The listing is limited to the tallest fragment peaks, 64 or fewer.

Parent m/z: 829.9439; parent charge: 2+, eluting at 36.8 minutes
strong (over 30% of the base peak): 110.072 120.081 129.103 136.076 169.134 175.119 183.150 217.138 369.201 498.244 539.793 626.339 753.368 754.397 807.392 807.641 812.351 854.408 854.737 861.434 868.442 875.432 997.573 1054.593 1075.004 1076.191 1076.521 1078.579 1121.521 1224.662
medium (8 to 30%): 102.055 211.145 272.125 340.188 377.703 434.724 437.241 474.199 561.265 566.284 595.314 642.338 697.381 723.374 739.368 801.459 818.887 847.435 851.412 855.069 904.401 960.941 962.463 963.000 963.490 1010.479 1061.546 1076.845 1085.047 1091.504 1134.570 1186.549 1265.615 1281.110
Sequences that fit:
1) EAAYGLGPVDAAINAVK, probability 90%
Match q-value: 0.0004
From protein: Putative (R)-citramalate synthase CimA (cimA, Q6LYH3)
Residues: 411-427
Taxon: Methanococcus maripaludis
Precursor neutral mass: 1657.873 Da
Residues whose order the peaks leave open: E1-A3, Y4-L6, P8-V9, D10-K17
Labelled peaks: a1 (102.055), y1-18 (129.103), Y immonium (136.076), b3 (272.125), b5-18 (474.199), y8 (801.459), y10 (997.573), y11 (1054.593)

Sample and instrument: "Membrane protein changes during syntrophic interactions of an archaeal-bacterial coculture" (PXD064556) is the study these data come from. Organisms in this study: Nitratidesulfovibrio vulgaris str. Hildenborough and Methanococcus maripaludis S2. Recorded for this sample: treatment: monoculture; material: whole cells; medium: CCMA medium, anaerobic, 37 °C; time: stationary phase. The digest was prepared with trypsin. Fragmentation by HCD; spectra measured on Orbitrap Exploris 480.